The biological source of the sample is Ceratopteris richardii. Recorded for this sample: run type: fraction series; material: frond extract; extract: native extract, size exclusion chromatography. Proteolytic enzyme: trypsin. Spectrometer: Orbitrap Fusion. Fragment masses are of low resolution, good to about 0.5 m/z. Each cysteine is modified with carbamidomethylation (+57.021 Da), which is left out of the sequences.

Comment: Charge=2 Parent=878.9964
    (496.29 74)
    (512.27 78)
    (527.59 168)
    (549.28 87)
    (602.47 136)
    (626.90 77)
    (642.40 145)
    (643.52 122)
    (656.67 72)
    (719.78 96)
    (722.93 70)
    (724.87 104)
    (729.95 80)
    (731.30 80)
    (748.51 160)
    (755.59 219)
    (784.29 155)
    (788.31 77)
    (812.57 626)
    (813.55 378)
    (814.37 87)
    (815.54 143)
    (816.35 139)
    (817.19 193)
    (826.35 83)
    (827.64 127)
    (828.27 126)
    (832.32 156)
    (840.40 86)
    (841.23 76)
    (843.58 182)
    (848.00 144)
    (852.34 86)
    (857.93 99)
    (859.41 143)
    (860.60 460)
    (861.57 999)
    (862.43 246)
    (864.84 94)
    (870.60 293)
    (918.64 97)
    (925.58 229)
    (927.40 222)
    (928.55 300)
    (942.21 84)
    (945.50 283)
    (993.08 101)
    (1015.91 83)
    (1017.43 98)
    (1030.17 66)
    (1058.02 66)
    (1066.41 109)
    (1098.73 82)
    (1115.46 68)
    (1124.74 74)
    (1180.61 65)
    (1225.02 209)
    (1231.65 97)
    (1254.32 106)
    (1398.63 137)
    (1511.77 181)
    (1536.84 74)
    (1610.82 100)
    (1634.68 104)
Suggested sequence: ANTFVAEVLGLDPAIVK (near certain)
Monoisotopic mass: 1755.9771 Da; Mass error: +0.7 ppm; Matched intensity: 36%; Bond coverage: 9 of 16; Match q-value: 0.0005; Taxon: Ceratopteris richardii; Stretches of unproven order: N2-V8, P13-A14
Annotated peaks: y5 (527.59), y6 (642.40), y7 (755.59), y8 (812.57), y9 (925.58), y16^2 (843.58), b8 (832.32), b9 (945.50), b11 (1115.46), b14 (1398.63), b15 (1511.77), b16 (1610.82), b8-NH3 (815.54), b9-H2O (927.40), b9-NH3 (928.55), b11-NH3 (1098.73), y8 iso1 (813.55)